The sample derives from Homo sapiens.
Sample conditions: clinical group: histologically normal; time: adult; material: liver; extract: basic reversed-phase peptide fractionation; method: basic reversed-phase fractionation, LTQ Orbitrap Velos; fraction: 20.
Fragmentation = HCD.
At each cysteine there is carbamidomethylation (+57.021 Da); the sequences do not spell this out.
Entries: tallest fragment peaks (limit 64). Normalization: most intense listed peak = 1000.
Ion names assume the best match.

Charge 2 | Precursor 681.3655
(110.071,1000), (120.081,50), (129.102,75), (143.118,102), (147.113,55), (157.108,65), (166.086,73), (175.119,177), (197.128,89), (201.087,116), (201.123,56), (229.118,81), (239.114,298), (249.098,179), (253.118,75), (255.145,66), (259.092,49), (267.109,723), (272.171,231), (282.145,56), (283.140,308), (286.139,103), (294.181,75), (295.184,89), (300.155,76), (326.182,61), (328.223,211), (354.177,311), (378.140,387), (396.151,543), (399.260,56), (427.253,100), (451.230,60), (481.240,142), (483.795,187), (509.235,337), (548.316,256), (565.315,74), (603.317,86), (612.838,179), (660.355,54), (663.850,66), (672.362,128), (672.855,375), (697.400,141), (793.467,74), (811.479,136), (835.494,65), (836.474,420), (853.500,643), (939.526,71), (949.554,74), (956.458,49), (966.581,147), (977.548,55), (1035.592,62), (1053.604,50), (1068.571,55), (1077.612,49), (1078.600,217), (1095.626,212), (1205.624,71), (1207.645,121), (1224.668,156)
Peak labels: [(175.119, "y1"), (272.171, "y2"), (853.500, "y7"), (427.253, "y7^2+"), (966.581, "y8"), (483.795, "y8^2+"), (1095.626, "y9"), (548.316, "y9^2+"), (1224.668, "y10"), (612.838, "y10^2+"), (267.109, "b2"), (396.151, "b3"), (509.235, "b4"), (157.108, "y1-H2O"), (255.145, "y2-NH3"), (835.494, "y7-H2O"), (836.474, "y7-NH3"), (949.554, "y8-NH3"), (1077.612, "y9-H2O"), (1078.600, "y9-NH3"), (1207.645, "y10-NH3"), (249.098, "b2-H2O"), (378.140, "b3-H2O"), (239.114, "a2"), (481.240, "a4"), (672.362, "precursor-H2O^2+"), (672.855, "precursor-NH3^2+"), (201.123, "internal SL"), (259.092, "internal EE"), (110.071, "imm. H")]
ID: HEELPSLQRPR [99%]
Molecular formula: C58H96N20O18
Backbone bonds with an ion: 6 of 10
Organism: Homo sapiens
Neutral mass: 1360.716 Da
Order not fixed by the main ion series: P5-R9